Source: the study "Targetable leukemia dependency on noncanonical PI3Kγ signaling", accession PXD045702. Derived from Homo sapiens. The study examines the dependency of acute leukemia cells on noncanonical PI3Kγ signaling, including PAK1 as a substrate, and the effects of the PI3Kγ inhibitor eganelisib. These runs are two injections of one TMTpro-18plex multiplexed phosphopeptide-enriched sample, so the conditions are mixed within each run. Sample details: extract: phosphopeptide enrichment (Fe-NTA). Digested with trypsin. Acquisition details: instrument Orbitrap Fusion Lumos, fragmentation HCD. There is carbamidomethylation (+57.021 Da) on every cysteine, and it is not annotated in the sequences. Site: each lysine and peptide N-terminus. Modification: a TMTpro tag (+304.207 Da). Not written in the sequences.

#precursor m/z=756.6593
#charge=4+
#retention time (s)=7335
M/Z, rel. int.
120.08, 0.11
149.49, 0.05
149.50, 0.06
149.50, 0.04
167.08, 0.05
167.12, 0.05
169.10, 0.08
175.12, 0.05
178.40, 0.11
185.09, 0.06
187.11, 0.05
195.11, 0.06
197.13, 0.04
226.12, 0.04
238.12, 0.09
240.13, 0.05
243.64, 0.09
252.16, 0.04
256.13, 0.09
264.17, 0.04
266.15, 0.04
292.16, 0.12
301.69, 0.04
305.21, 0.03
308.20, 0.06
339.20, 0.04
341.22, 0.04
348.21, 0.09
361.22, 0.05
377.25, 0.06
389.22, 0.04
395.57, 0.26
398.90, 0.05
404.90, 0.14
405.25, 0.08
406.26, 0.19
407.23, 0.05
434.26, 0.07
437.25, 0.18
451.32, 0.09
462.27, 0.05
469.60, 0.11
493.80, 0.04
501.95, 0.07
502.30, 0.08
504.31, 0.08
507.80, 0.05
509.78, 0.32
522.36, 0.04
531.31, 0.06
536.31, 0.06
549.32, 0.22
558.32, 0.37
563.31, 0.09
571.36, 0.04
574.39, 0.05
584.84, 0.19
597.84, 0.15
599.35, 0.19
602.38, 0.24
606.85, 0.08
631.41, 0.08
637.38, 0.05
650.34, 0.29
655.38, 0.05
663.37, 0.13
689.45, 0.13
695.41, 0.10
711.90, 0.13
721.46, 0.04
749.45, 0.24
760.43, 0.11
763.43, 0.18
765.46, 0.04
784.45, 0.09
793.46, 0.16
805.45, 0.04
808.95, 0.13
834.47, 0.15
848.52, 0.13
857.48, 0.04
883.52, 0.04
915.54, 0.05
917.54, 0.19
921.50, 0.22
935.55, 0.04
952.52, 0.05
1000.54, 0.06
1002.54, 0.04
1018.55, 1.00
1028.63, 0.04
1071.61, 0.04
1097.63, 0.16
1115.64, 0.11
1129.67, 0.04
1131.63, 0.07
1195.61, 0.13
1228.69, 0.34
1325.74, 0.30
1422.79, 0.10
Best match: TPVFVS[Phospho]PTPPPPPPPLPSALSTSSLR 0.80 or TPVFVSPT[Phospho]PPPPPPPLPSALSTSSLR 0.20
Protein match: Actin-binding protein WASF1 (WASF1, Q92558)
Measured neutral mass: 3022.608 Da
Assigned peaks (best match): 175.12 -> y1, 462.27 -> y4, 563.31 -> y5, 650.34 -> y6, 763.43 -> y7, 834.47 -> y8, 921.50 -> y9, 1018.55 -> y10, 509.78 -> y10++, 1131.63 -> y11, 1228.69 -> y12, 1325.74 -> y13, 663.37 -> y13++, 1422.79 -> y14, 711.90 -> y14++, 760.43 -> y15++, 808.95 -> y16++, 857.48 -> y17++, 406.26 -> b1, 602.38 -> b3, 749.45 -> b4, 848.52 -> b5, 1000.54 -> y10-H2O, 917.54 -> b6-H3PO4, 1115.64 -> b8-H3PO4, 1195.61 -> b8-H2O, 574.39 -> a3, 721.46 -> a4, 167.08 -> int. PS-H2O, 167.12 -> int. PP-CO, 185.09 -> int. PS, 195.11 -> int. PP, 197.13 -> int. PV, 238.12 -> int. PSA-H2O, 256.13 -> int. PSA, 292.16 -> int. PPP, 308.20 -> int. PPL, 389.22 -> int. PPPP, 405.25 -> int. PPPL, 502.30 -> int. PPPPL, 599.35 -> int. PPPPPL, 120.08 -> Imm-F, 305.21 -> tag ion